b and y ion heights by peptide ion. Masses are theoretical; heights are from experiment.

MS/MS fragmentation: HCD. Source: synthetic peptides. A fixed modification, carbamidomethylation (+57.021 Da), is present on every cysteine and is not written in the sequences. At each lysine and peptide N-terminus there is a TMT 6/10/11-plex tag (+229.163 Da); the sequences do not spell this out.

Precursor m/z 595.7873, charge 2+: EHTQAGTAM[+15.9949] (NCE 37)
166.053	100	y1
237.090	47	y2
338.138	10	y3
363.193	35	b4++
398.711	26	b5++
427.222	29	b6++
496.272	38	b2
597.319	29	b3
725.378	36	b4
796.415	26	b5
853.437	33	b6
954.484	17	b7

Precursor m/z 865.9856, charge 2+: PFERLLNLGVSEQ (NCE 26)
147.076	16	y1
276.119	4	y2
363.151	12	y3
462.219	3	y4
493.305	2	b6++
519.241	7	y5
550.327	3	b7++
603.334	6	b3
606.869	9	b8++
632.325	7	y6
635.379	8	b9++
684.914	37	b10++
728.430	21	b11++
746.368	7	y7
792.951	100	b12++
859.452	5	y8
872.519	3	b5
985.603	12	b6
1099.646	6	b7
1128.637	5	y10
1212.730	8	b8
1368.820	12	b10
1455.852	3	b11
1584.895	3	b12

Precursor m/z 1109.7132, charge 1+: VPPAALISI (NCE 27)
329.239	19	b1
426.291	3	b2
594.381	4	b4
665.418	7	b5
684.429	1	y7
778.502	12	b6
781.482	100	y8
891.586	16	b7
978.619	6	b8

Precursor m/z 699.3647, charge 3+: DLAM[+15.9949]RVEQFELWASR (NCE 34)
175.119	100	y1
333.188	29	y3
345.197	86	b1
458.281	29	b2
519.267	43	y4
529.318	71	b3
632.352	57	y5
710.870	29	y11++
732.871	43	b10++
761.394	43	y6
789.413	29	b11++
908.462	57	y7
1036.521	57	y8
1165.564	43	y9
1264.632	43	y10

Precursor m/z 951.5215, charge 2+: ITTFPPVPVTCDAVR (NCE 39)
175.119	25	y1
343.254	45	b1
345.224	44	y3
444.302	34	b2
545.350	62	b3
605.816	13	y11++
620.282	4	y5
692.418	50	b4
721.330	6	y6
789.471	5	b5
917.451	29	y8
985.592	12	b7
1113.572	25	y10
1210.625	100	y11
1357.693	17	y12
1458.741	11	y13
1559.789	17	y14

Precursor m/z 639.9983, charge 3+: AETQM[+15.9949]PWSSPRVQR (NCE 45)
175.119	72	y1
279.677	1	y4++
301.207	40	b1
303.178	11	y2
328.204	18	y5++
371.720	14	y6++
402.246	34	y3
415.236	5	y7++
430.250	75	b2
508.275	3	y8++
531.298	72	b3
556.802	22	y9++
655.400	6	y5
659.356	100	b4
806.392	7	b5
808.409	2	b12++
829.464	11	y7
1015.543	4	y8
1112.596	10	y9

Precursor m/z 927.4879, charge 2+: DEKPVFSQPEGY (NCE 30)
182.081	7	y1
239.103	5	y2
345.197	21	b1
368.145	7	y3
465.198	100	y4
474.240	12	b2
587.847	27	b6++
593.257	3	y5
631.363	28	b7++
695.393	88	b8++
743.919	4	b9++
808.440	24	b10++
831.498	16	b3
836.951	10	b11++
1023.478	2	y9
1027.619	7	b5
1174.687	6	b6
1261.719	5	b7
1389.778	12	b8